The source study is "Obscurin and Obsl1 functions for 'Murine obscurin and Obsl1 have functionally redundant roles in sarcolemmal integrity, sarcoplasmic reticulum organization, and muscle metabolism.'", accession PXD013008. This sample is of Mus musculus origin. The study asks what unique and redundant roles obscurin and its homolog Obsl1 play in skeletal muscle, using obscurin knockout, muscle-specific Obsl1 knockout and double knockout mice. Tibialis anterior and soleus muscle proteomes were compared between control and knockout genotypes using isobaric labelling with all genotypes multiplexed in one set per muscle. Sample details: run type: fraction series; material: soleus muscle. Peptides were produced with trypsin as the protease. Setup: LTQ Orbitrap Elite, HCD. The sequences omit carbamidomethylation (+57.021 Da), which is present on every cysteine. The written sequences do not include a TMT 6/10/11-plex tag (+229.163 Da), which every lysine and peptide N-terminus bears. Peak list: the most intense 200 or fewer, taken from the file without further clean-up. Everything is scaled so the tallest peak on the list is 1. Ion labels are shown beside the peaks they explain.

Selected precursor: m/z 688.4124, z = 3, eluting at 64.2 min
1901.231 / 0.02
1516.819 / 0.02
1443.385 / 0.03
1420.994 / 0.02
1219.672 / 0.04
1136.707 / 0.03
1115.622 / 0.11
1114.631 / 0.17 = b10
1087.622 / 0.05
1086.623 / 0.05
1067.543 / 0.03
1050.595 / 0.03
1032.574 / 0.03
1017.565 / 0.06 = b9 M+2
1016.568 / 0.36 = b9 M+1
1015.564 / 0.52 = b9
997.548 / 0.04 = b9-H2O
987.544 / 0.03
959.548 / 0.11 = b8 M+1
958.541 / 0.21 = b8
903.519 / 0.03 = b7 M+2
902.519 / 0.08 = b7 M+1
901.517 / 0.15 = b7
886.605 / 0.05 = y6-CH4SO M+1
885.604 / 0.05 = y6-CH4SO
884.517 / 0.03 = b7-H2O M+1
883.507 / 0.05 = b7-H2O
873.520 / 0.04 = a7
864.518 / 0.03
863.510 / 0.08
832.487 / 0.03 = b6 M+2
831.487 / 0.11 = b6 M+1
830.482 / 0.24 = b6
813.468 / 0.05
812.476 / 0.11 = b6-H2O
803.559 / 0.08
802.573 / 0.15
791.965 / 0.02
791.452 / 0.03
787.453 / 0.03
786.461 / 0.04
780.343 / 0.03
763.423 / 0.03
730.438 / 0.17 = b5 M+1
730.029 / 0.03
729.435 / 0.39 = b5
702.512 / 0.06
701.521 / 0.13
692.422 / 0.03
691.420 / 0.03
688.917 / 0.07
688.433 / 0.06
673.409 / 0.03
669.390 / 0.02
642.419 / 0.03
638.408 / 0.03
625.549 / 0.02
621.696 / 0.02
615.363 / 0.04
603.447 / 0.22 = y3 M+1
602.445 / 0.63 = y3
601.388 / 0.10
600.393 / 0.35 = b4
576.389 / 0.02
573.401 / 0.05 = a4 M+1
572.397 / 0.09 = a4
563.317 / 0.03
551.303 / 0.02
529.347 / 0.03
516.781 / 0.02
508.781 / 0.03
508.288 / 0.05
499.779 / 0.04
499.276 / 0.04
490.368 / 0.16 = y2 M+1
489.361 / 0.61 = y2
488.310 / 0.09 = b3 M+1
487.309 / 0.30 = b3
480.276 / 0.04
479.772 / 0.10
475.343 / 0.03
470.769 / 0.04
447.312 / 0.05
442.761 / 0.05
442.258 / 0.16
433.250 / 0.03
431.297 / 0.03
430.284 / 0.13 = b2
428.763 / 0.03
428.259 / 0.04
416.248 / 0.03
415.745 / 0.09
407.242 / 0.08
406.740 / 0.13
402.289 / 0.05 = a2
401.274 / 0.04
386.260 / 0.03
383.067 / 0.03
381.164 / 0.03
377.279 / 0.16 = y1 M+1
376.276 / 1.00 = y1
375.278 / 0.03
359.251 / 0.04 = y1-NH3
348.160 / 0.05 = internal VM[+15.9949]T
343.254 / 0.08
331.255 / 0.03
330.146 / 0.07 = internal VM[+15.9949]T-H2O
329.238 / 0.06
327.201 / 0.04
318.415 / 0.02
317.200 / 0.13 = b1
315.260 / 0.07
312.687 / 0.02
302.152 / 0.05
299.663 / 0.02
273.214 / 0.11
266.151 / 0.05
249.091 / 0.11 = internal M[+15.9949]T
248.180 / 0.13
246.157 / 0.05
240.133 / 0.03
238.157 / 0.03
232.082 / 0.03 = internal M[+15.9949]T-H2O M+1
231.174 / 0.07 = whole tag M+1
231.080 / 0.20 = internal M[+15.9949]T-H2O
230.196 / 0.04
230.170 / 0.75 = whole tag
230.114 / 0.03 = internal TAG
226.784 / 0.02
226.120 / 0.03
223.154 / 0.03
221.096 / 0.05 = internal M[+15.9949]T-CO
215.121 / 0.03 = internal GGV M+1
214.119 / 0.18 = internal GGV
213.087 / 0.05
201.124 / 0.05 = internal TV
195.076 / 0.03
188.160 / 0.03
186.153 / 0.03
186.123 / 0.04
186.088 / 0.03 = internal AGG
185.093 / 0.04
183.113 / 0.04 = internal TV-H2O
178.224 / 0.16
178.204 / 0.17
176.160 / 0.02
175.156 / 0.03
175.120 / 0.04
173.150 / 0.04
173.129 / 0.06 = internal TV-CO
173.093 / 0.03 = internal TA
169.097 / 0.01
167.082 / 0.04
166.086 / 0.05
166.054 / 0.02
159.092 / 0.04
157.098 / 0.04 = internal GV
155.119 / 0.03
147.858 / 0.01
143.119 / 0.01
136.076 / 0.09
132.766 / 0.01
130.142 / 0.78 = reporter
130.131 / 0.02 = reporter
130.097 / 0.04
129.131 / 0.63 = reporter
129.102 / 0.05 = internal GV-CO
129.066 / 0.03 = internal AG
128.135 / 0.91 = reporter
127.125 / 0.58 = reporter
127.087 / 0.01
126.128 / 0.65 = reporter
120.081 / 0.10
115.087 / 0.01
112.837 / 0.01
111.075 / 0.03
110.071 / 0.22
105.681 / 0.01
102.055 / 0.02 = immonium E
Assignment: SLGIETAGGVM[+15.9949]TVLIK
Chance of being right: 70%
Close rivals: SLGLETAGGVM[+15.9949]TVLIK [25%]
The I/L forms fit the peaks equally well.